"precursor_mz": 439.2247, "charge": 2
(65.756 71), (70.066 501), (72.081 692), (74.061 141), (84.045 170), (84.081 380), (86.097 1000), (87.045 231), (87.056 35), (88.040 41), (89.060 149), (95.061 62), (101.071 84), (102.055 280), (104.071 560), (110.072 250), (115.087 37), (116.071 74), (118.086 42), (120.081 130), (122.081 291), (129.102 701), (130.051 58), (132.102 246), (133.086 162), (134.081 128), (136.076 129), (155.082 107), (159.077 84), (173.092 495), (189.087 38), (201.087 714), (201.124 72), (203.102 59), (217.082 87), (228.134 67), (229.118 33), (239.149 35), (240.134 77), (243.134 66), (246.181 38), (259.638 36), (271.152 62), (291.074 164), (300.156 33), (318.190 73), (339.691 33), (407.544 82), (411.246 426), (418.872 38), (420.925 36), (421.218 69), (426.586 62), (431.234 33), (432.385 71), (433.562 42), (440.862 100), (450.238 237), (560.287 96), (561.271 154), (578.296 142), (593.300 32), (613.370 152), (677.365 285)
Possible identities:
#1 AEVQGM(+15.99)KV (99%)
Chemical formula: C36H64N10O13S | Calculated mass: 876.4375 Da | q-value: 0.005 | Protein: Protein PRR14L (PRR14L, Q5THK1) | Residues: 197-204 | Stretches of unproven order: A1-E2, G5-M6
Assigned peaks: y1 at 118.09; y2 at 246.18; y4 at 450.24; y5 at 578.30; y6 at 677.37; b2 at 201.09; b3 at 300.16; y5-NH3 at 561.27; y6-CH4SO at 613.37; a2 at 173.09; imm. V at 72.08; imm. E-H2O at 84.05; imm. K-NH3 at 84.08; imm. Q at 101.07; imm. E at 102.06

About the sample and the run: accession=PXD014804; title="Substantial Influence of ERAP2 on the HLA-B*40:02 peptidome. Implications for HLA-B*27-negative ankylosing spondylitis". Organism of origin: Homo sapiens. Conditions of this sample: strain: HMy2.C1R transfected with HLA-B*40:02; material: B lymphoblastoid cells; extract: HLA class I-bound peptides (W6/32 immunoaffinity, acid elution). The spectra come from peptides that were not subjected to protease digestion. The peptide ions were fragmented by HCD; the mass spectrometer was Q Exactive.